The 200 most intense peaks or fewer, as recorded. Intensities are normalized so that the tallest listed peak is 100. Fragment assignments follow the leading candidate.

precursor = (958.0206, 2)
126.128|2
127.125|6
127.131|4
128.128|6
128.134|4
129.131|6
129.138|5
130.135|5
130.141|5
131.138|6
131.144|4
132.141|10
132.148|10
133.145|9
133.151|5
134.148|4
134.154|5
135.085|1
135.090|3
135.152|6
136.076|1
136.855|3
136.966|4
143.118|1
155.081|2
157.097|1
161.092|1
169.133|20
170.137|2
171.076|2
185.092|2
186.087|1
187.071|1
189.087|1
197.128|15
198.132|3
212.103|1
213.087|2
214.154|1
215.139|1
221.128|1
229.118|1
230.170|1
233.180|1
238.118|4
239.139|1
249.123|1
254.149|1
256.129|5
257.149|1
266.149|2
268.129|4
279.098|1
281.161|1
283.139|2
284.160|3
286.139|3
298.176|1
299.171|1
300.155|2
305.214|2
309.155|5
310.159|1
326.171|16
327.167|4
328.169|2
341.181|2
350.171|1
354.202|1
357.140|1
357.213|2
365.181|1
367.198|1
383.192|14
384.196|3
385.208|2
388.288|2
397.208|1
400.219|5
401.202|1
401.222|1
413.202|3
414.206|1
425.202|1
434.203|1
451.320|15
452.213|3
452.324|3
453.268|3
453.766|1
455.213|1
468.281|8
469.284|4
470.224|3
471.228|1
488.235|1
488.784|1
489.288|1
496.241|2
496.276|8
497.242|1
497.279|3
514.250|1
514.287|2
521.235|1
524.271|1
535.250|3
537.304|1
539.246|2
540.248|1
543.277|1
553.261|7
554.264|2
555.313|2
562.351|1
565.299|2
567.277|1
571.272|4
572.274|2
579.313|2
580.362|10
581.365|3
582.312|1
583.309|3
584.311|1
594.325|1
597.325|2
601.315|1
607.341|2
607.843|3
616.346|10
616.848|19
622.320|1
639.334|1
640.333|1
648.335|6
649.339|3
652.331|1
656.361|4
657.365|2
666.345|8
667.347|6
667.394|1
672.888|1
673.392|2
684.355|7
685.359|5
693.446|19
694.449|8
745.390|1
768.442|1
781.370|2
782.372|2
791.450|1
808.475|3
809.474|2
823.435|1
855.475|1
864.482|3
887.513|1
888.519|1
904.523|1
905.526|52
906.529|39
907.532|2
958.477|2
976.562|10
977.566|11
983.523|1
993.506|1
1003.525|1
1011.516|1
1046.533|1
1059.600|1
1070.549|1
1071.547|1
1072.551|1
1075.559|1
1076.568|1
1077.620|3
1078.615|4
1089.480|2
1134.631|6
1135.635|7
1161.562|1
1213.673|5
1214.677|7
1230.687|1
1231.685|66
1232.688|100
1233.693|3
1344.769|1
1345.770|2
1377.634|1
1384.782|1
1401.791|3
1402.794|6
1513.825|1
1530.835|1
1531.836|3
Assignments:
mz,ion
451.32,y1 +K[TMTpro]
580.36,y2 +E
693.45,y3 +L
808.48,y4 +D
905.53,y5 +P
976.56,y6 +A
1077.62,y7 +T
1134.63,y8 +G
1231.69,y9 +P
616.35,y9²⁺
1344.77,y10 +L
672.89,y10²⁺
1401.79,y11 +G
1530.84,y12 +E
189.09,b2 +TS
286.14,b3 +P
385.21,b4 +V
514.25,b5 +E
571.27,b6 +G
684.36,b7 +L
562.35,y2-H2O
791.45,y4-NH3
887.51,y5-H2O
1059.60,y7-H2O
1213.67,y9-H2O
607.34,y9-H2O²⁺
855.48,y14-NH3²⁺
171.08,b2-H2O
268.13,b3-H2O
367.20,b4-H2O
496.24,b5-H2O
553.26,b6-H2O
666.35,b7-H2O
161.09,a2
357.21,a4
543.28,a6
656.36,a7
155.08,internal-PG
157.10,internal-SP-CO
169.13,internal-PV-CO
185.09,internal-SP
187.07,internal-EG
197.13,internal-PV
213.09,internal-PD
229.12,internal-VE
238.12,internal-PGT-H2O
256.13,internal-PGT
266.15,internal-SPV-H2O
284.16,internal-SPV
300.16,internal-EGL
326.17,internal-PVE
327.17,internal-PGTA
383.19,internal-PVEG
397.21,internal-EGLP
413.20,internal-SPVE
455.21,internal-PDLE
496.28,internal-PVEGL
539.25,internal-PGTAPD
305.21,cleaved tag
126.13,reporter ion
127.13,reporter ion
127.13,reporter ion
128.13,reporter ion
128.13,reporter ion
129.13,reporter ion
129.14,reporter ion
130.14,reporter ion
130.14,reporter ion
131.14,reporter ion
131.14,reporter ion
132.14,reporter ion
132.15,reporter ion
133.15,reporter ion
133.15,reporter ion
134.15,reporter ion
134.15,reporter ion
135.15,reporter ion
170.14,internal-PV-CO+i
198.13,internal-PV+i
328.17,internal-PGTA+i
384.20,internal-PVEG+i
414.21,internal-SPVE+i
452.32,y1+i
497.24,b5-H2O+i
497.28,internal-PVEGL+i
540.25,internal-PGTAPD+i
554.26,b6-H2O+i
572.27,b6+i
581.37,y2+i
657.37,a7+i
667.35,b7-H2O+i
673.39,y10²⁺+i
685.36,b7+i
694.45,y3+i
809.47,y4+i
888.52,y5-H2O+i
906.53,y5+i
907.53,y5+2i
977.57,y6+i
1135.64,y8+i
1232.69,y9+i
1233.69,y9+2i
Candidate: TSPVEGLPGTAPDLEK[TMTpro], probability 0.99
Matched intensity: 78%
Bonds covered: 14 of 15
Observed mass: 1914.027 Da

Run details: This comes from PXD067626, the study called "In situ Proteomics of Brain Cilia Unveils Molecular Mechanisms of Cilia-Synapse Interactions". Sample: Mus musculus. Recorded for this sample: extract: streptavidin-enriched biotinylated proteins; fraction: fraction 2. Proteins were digested with trypsin. The data were collected using HCD fragmentation.